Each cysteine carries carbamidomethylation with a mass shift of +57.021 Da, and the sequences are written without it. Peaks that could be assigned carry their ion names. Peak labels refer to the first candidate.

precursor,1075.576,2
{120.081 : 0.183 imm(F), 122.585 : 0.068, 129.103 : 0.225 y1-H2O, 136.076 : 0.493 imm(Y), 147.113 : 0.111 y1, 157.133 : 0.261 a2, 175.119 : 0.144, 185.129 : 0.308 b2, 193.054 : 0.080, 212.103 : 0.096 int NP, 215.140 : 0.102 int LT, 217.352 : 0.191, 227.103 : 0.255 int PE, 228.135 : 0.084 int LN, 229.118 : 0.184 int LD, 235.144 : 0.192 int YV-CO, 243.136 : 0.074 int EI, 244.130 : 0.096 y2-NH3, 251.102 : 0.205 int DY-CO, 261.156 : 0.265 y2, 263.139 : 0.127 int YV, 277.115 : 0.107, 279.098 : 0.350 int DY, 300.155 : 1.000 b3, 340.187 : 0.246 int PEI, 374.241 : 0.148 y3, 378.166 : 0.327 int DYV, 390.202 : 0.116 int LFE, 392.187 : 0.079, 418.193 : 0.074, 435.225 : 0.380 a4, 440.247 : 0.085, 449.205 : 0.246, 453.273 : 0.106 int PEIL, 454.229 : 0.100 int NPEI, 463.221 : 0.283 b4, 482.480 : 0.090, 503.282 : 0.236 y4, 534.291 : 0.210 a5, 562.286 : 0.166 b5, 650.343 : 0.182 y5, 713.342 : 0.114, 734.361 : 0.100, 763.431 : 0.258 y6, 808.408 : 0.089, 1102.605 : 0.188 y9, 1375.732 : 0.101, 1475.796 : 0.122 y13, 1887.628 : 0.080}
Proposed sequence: ALDYVLTGTNPEILFELNK
ID confidence: confident
Mods: none
Share of listed intensity explained: 82%
Backbone bonds with an ion: 12 of 18
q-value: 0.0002
Protein match: DUF4132 domain-containing protein (PMI0561, B4ESQ1)
Taxon: Proteus mirabilis
Residues the ladder does not order: A1-L2, T7-N10, P11-I13

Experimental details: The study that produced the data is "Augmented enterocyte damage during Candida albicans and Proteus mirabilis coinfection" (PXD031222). Organisms in this study: Candida albicans and Proteus mirabilis HI4320. Proteolysis: trypsin. These spectra were measured on Q Exactive HF.